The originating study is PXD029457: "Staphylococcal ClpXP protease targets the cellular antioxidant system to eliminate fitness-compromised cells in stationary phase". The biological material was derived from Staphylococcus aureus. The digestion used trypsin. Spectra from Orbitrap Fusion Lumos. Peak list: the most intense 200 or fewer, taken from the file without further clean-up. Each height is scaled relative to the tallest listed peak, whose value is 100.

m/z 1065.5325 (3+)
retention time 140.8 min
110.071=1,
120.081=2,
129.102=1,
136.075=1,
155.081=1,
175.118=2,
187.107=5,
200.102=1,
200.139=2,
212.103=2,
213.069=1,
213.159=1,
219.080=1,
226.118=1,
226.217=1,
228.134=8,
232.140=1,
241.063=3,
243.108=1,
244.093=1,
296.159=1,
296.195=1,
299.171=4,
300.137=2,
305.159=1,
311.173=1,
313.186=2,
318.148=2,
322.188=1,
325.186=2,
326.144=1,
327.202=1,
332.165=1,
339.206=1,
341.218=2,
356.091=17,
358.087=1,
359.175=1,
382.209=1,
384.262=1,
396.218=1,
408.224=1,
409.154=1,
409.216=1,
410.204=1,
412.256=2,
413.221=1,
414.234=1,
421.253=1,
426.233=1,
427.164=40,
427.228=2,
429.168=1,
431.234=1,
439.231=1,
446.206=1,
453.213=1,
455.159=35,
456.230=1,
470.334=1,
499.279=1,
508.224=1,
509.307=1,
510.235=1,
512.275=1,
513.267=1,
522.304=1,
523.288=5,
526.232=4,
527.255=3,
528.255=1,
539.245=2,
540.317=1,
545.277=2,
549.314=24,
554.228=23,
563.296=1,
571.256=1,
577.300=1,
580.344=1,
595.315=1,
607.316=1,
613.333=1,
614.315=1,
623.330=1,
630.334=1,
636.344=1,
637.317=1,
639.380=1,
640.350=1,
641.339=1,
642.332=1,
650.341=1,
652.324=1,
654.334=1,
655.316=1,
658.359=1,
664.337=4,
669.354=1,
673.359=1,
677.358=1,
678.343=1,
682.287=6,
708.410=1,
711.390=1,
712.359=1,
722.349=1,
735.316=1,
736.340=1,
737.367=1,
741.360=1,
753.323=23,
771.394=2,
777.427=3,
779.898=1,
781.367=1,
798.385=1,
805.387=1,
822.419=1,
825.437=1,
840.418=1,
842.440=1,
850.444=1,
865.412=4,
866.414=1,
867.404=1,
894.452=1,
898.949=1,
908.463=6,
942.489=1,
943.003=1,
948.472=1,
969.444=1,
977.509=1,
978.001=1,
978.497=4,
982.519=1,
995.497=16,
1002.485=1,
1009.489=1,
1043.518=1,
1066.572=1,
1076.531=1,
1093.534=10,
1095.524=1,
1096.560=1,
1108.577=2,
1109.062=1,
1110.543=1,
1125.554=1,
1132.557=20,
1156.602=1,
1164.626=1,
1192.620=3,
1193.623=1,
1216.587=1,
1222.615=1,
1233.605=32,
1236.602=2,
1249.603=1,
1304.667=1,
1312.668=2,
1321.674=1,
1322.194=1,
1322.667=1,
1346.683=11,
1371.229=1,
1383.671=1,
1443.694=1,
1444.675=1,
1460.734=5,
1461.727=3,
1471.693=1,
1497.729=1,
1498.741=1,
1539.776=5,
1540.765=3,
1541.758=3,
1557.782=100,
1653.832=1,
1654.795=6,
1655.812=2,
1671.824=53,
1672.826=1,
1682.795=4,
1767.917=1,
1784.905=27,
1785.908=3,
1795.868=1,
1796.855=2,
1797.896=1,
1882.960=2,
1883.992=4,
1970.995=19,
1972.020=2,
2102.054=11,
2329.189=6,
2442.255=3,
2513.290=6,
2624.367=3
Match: C[Pyro-carbamidomethyl]PDVVQALNLMSVINPNITHSMIDGAVFR
Certainty: 0.75
Other contenders: n/a
Ion assignments: [(175.118, "y1+"), (322.188, "y2+"), (421.253, "y3+"), (549.314, "y5+"), (664.337, "y6+"), (777.427, "y7+"), (908.463, "y8+"), (995.497, "y9+"), (1132.557, "y10+"), (1233.605, "y11+"), (1346.683, "y12+"), (1460.734, "y13+"), (1557.782, "y14+"), (1671.824, "y15+"), (1784.905, "y16+"), (1883.992, "y17+"), (942.489, "y17++"), (1970.995, "y18+"), (2102.054, "y19+"), (2329.189, "y21+"), (2442.255, "y22+"), (2513.290, "y23+"), (241.063, "b2+"), (356.091, "b3+"), (455.159, "b4+"), (554.228, "b5+"), (682.287, "b6+"), (753.323, "b7+"), (1093.534, "b10+"), (305.159, "y2-NH3+"), (1216.587, "y11-NH3+"), (1443.694, "y13-NH3+"), (722.349, "y13-NH3++"), (1539.776, "y14-H2O+"), (1653.832, "y15-H2O+"), (1654.795, "y15-NH3+"), (977.509, "y18-NH3++"), (1312.668, "y24-NH3++"), (735.316, "b7-H2O+"), (213.069, "a2+"), (427.164, "a4+"), (526.232, "a5+"), (187.107, "internal SV"), (200.102, "internal QA"), (200.139, "internal VQ-CO"), (212.103, "internal NP"), (213.159, "internal VI"), (219.080, "internal MS"), (228.134, "internal VQ"), (244.093, "internal DGA"), (299.171, "internal VQA"), (300.137, "internal MSV-H2O"), (313.186, "internal QAL"), (318.148, "internal MSV"), (325.186, "internal INP"), (326.144, "internal NPN"), (327.202, "internal VVQ"), (332.165, "internal LMS"), (341.218, "internal LNL"), (359.175, "internal NLM"), (412.256, "internal VQAL"), (414.234, "internal SVIN"), (426.233, "internal PNIT"), (427.228, "internal QALN"), (431.234, "internal LMSV"), (439.231, "internal INPN"), (446.206, "internal NLMS"), (563.296, "internal PNITH"), (110.071, "imm H"), (120.081, "imm F"), (1461.727, "y13+ M+1"), (1655.812, "y15-NH3+ M+1"), (1672.826, "y15+ M+1"), (1785.908, "y16+ M+1")]